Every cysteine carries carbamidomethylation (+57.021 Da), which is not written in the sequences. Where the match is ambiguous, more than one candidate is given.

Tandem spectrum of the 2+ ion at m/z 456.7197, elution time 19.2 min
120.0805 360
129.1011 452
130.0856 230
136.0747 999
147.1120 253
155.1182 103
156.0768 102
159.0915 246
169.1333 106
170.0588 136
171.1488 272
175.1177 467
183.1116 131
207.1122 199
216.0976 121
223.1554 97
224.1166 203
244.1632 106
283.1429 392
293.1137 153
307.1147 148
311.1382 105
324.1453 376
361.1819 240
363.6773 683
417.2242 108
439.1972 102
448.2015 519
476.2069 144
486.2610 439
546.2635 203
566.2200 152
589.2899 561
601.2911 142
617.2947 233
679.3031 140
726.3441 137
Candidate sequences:
#1 WHLDGER (confidence 0.99)
Molecular formula: C40H57N13O12
Precursor mass error: -0.1 ppm
Bonds covered: 5 of 6
Source protein: 26S proteasome non-ATPase regulatory subunit 8 (rpn-12, Q23449)
Taxon: Caenorhabditis elegans
Precursor neutral mass: 911.425 Da
Order not fixed by the main ion series: G5-E6
Fragment matches: 363.6773 y6^2+, 589.2899 y5, 448.2015 precursor-17^2+, 175.1177 y1, 324.1453 b2, 159.0915 immonium W, 361.1819 y3, 476.2069 y4, 726.3441 y6

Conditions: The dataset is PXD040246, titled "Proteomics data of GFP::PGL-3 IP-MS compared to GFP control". The sample under study is from Caenorhabditis elegans. Conditions of this sample: material: embryos; treatment: heat stress (26 °C); extract: GFP-Trap immunoprecipitation. Cleavage enzyme: trypsin. Measured on Orbitrap Exploris 480 (HCD).